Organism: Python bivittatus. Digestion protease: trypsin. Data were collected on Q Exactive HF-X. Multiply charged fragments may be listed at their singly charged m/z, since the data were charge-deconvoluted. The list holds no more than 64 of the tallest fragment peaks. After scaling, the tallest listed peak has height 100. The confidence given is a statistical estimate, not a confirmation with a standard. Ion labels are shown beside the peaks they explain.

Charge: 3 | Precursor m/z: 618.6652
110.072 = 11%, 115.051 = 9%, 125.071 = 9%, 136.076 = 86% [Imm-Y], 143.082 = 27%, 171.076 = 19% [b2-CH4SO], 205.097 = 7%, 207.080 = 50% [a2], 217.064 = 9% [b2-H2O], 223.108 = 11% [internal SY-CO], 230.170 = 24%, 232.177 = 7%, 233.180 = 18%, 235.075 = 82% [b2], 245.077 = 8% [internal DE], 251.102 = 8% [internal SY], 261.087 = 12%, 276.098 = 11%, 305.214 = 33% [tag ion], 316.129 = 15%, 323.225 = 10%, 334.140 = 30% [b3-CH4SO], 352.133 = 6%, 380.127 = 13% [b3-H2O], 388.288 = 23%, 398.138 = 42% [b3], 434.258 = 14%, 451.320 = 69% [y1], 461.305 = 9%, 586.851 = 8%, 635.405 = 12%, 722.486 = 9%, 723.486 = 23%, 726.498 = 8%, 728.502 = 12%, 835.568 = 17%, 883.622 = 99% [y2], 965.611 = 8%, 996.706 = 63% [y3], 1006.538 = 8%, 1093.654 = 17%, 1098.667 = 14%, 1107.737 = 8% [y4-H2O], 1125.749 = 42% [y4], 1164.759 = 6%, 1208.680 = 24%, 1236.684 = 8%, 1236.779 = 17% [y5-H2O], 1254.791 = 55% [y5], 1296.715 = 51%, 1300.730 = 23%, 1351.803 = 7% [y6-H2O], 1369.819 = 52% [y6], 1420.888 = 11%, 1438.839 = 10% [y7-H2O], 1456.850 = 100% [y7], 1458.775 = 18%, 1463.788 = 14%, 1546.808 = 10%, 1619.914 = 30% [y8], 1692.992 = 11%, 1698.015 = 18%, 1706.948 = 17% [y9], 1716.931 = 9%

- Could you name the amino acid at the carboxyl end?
  Lysine, symbol K.

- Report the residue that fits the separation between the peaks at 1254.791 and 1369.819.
  They sit 115.028 apart, and that matches aspartate (D) (residue mass 115.027).

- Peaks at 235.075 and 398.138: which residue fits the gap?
  Observed difference: 163.063. Matching residue: tyrosine (Y). Residue mass: 163.063.

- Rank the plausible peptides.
  M(+15.99)SYSDEEIK(+304.21)K(+304.21) (prob. 0.99)